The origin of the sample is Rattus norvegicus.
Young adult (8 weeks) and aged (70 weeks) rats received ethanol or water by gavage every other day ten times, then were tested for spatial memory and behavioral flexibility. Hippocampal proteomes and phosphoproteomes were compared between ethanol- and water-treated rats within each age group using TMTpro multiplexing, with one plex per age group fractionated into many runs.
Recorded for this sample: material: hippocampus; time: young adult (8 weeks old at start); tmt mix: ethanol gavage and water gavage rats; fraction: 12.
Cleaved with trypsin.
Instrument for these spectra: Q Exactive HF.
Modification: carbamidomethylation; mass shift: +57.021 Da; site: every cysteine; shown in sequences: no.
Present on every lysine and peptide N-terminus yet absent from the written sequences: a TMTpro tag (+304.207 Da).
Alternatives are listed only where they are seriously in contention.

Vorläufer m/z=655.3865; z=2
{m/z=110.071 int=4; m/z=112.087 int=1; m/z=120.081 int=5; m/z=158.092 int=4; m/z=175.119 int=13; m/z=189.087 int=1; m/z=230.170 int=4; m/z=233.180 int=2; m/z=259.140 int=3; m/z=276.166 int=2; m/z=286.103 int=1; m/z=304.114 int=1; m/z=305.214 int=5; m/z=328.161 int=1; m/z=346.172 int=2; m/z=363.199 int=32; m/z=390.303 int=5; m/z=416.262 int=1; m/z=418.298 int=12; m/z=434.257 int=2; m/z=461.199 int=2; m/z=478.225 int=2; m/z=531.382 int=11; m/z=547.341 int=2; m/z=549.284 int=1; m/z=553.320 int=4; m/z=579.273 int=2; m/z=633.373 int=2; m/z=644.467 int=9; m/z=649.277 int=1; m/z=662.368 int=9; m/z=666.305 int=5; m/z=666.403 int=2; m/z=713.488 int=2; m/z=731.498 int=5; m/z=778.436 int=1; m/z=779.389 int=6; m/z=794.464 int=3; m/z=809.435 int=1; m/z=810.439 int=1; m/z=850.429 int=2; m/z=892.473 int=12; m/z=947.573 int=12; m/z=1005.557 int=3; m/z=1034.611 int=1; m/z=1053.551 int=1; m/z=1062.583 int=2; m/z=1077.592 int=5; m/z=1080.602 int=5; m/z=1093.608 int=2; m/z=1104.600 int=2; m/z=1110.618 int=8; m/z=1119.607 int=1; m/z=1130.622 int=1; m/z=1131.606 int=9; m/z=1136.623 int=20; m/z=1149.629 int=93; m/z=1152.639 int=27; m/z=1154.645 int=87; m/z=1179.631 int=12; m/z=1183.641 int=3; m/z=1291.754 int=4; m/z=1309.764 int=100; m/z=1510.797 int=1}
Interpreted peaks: 175.119 y1, 276.166 y2, 363.199 y3, 478.225 y4, 579.273 y5, 666.305 y6, 779.389 y7, 892.473 y8, 418.298 b1, 531.382 b2, 644.467 b3, 731.498 b4, 947.573 b6, 1034.611 b7, 158.092 y1-NH3, 259.140 y2-NH3, 346.172 y3-NH3, 461.199 y4-NH3, 649.277 y6-NH3, 713.488 b4-H2O, 390.303 a1, 1309.764 precursor, 286.103 STD-H2O internal, 304.114 STD internal, 112.087 immonium R-NH3, 305.214 whole tag
Interpretation: LLLSTDSTR [0.99]
Modified residues: only the fixed ones | Molecular formula: C50[13C]7H101N13[15N]2O19 | Explained intensity: 43% | Backbone bonds with an ion: 8 of 8 | Source protein: Amino acid transporter heavy chain SLC3A2 (Slc3a2, Q794F9) | Organism: Rattus norvegicus | Termini: one end was not made by the enzyme | Residues whose order the peaks leave open: none